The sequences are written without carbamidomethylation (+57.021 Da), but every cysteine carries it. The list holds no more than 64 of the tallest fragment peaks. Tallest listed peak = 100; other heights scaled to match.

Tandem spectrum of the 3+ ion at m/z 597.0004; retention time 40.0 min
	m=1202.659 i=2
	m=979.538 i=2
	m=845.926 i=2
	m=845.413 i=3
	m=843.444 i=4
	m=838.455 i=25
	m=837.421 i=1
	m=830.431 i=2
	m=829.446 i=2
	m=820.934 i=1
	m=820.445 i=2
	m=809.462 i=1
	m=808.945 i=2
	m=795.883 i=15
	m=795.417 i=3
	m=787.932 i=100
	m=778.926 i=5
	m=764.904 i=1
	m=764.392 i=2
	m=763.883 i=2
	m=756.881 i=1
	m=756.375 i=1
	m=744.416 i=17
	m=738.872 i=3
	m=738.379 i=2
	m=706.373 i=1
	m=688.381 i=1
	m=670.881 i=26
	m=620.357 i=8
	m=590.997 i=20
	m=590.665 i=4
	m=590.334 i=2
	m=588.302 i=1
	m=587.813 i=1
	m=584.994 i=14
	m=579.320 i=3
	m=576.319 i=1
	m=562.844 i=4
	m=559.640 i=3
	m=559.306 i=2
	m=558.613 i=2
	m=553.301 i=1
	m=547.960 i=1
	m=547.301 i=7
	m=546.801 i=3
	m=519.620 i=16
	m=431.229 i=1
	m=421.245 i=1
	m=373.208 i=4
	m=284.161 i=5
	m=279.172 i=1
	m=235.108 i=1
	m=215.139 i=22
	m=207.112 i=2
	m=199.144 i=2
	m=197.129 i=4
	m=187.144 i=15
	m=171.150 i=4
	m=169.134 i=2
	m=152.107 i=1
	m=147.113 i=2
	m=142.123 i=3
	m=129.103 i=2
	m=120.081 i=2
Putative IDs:
  LTSFTDLQVIRAAPEK (0.99)
Mods: none
Elemental formula: C80H133N21O25
Precursor mass error: +0.7 ppm
Explained intensity: 68%
Residues whose order the peaks leave open: L7-A13, P14-E15
Ion assignments:
	m=1202.659 i=2 (?)
	m=979.538 i=2 (?)
	m=845.926 i=2 (?)
	m=845.413 i=3 (?)
	m=843.444 i=4 (?)
	m=838.455 i=25 (y15(2+))
	m=837.421 i=1 (?)
	m=830.431 i=2 (?)
	m=829.446 i=2 (y15-H2O(2+))
	m=820.934 i=1 (?)
	m=820.445 i=2 (?)
	m=809.462 i=1 (?)
	m=808.945 i=2 (?)
	m=795.883 i=15 (?)
	m=795.417 i=3 (?)
	m=787.932 i=100 (y14(2+))
	m=778.926 i=5 (y14-H2O(2+))
	m=764.904 i=1 (?)
	m=764.392 i=2 (?)
	m=763.883 i=2 (?)
	m=756.881 i=1 (?)
	m=756.375 i=1 (?)
	m=744.416 i=17 (y13(2+))
	m=738.872 i=3 (?)
	m=738.379 i=2 (?)
	m=706.373 i=1 (?)
	m=688.381 i=1 (?)
	m=670.881 i=26 (y12(2+))
	m=620.357 i=8 (y11(2+))
	m=590.997 i=20 (prec-H2O(3+))
	m=590.665 i=4 (?)
	m=590.334 i=2 (?)
	m=588.302 i=1 (?)
	m=587.813 i=1 (?)
	m=584.994 i=14 (?)
	m=579.320 i=3 (?)
	m=576.319 i=1 (?)
	m=562.844 i=4 (y10(2+))
	m=559.640 i=3 (y15(3+) 13C)
	m=559.306 i=2 (y15(3+))
	m=558.613 i=2 (?)
	m=553.301 i=1 (?)
	m=547.960 i=1 (?)
	m=547.301 i=7 (?)
	m=546.801 i=3 (?)
	m=519.620 i=16 (?)
	m=431.229 i=1 (b4-H2O)
	m=421.245 i=1 (?)
	m=373.208 i=4 (y3)
	m=284.161 i=5 (b3-H2O)
	m=279.172 i=1 (?)
	m=235.108 i=1 (internal SF)
	m=215.139 i=22 (b2)
	m=207.112 i=2 (internal SF-CO)
	m=199.144 i=2 (?)
	m=197.129 i=4 (b2-H2O)
	m=187.144 i=15 (a2)
	m=171.150 i=4 (?)
	m=169.134 i=2 (?)
	m=152.107 i=1 (?)
	m=147.113 i=2 (y1)
	m=142.123 i=3 (?)
	m=129.103 i=2 (y1-H2O)
	m=120.081 i=2 (F immonium)

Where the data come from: Sample details: run type: standard. The spectra were recorded with HCD fragmentation. Sample: chemically synthesised peptides.